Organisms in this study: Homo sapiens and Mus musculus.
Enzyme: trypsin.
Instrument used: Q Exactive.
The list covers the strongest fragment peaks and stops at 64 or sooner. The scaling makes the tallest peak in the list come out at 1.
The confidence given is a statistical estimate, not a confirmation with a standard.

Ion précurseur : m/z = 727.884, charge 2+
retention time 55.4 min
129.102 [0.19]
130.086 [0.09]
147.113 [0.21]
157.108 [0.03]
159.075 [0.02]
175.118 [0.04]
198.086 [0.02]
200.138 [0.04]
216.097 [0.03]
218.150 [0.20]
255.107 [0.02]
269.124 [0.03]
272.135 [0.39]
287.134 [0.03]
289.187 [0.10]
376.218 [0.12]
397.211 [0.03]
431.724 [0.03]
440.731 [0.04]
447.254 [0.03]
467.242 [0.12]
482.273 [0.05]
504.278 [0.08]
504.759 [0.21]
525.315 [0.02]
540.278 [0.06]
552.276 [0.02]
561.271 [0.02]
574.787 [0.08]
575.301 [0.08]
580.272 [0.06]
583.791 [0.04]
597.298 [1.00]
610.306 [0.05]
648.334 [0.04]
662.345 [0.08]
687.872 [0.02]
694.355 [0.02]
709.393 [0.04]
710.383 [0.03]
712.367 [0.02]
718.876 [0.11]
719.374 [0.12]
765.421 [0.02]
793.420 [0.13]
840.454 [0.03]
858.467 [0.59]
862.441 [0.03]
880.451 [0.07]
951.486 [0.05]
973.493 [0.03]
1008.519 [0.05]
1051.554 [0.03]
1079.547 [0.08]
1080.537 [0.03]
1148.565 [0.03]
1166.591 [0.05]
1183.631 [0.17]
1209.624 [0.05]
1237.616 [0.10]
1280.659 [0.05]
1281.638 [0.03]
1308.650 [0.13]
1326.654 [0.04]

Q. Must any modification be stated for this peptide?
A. No reportable modification.

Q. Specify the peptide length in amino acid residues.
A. Number of residues: 15.

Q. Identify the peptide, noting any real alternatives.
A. RDPIDPVSAGASAAK
Match probability: 0.99

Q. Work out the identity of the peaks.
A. 147.11 -> y1 | 218.15 -> y2 | 289.19 -> y3 | 376.22 -> y4 | 447.25 -> y5 | 504.28 -> y6 | 662.35 -> y8 | 858.47 -> y10 | 973.49 -> y11 | 1183.63 -> y13 | 272.14 -> b2 | 482.27 -> b4 | 597.30 -> b5 | 694.36 -> b6 | 793.42 -> b7 | 397.21 -> b7^2+ | 880.45 -> b8 | 440.73 -> b8^2+ | 951.49 -> b9 | 1008.52 -> b10 | 504.76 -> b10^2+ | 1079.55 -> b11 | 540.28 -> b11^2+ | 583.79 -> b12^2+ | 1237.62 -> b13 | 1308.65 -> b14 | 129.10 -> y1-18 | 130.09 -> y1-17 | 200.14 -> y2-18 | 840.45 -> y10-18 | 1281.64 -> y14-17 | 255.11 -> b2-17 | 580.27 -> b5-17 | 862.44 -> b8-18 | 431.72 -> b8-18^2+ | 467.24 -> b9-18^2+ | 1148.57 -> b12-18 | 574.79 -> b12-18^2+ | 610.31 -> b13-18^2+ | 765.42 -> a7 | 1051.55 -> a11 | 1209.62 -> a13 | 1280.66 -> a14 | 718.88 -> parent-18^2+ | 719.37 -> parent-17^2+ | 159.08 -> internal SA | 198.09 -> internal SAG-18 | 216.10 -> internal SAG | 287.13 -> internal SAGA

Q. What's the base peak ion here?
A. Ion b5 is the peak at m/z 597.298: the first 5 residues (RDPID), charge 1+.